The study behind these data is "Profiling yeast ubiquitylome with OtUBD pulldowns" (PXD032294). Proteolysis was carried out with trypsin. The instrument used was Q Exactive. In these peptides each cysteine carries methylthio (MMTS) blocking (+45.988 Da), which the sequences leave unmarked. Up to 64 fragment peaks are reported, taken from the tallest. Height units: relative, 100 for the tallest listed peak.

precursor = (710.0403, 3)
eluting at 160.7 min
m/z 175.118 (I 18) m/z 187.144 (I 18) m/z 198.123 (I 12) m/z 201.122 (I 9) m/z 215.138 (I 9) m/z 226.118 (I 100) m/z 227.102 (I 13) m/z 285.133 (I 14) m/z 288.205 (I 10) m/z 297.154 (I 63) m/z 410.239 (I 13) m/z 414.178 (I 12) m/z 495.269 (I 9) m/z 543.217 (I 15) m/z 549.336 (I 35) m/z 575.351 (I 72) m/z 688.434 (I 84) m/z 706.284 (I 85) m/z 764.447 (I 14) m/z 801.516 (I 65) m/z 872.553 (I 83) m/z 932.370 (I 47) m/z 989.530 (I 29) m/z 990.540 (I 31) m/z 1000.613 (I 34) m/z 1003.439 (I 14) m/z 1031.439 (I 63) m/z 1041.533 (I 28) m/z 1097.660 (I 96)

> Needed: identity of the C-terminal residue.
It is arginine (R).

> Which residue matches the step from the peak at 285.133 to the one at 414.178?
The residue matching the gap of 129.045 is glutamate (E), residue mass 129.043.

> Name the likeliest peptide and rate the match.
FHEEYPEVPQAILSSLLR
How sure: secure

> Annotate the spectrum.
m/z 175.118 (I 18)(y1) m/z 187.144 (I 18)(none) m/z 198.123 (I 12)(PQ-CO internal) m/z 201.122 (I 9)(LS internal) m/z 215.138 (I 9)(none) m/z 226.118 (I 100)(PQ internal) m/z 227.102 (I 13)(PE internal) m/z 285.133 (I 14)(b2) m/z 288.205 (I 10)(y2) m/z 297.154 (I 63)(PQA internal) m/z 410.239 (I 13)(PQAI internal) m/z 414.178 (I 12)(b3) m/z 495.269 (I 9)(none) m/z 543.217 (I 15)(b4) m/z 549.336 (I 35)(y10 2+) m/z 575.351 (I 72)(y5) m/z 688.434 (I 84)(y6) m/z 706.284 (I 85)(b5) m/z 764.447 (I 14)(none) m/z 801.516 (I 65)(y7) m/z 872.553 (I 83)(y8) m/z 932.370 (I 47)(b7) m/z 989.530 (I 29)(none) m/z 990.540 (I 31)(none) m/z 1000.613 (I 34)(y9) m/z 1003.439 (I 14)(none) m/z 1031.439 (I 63)(b8) m/z 1041.533 (I 28)(none) m/z 1097.660 (I 96)(y10)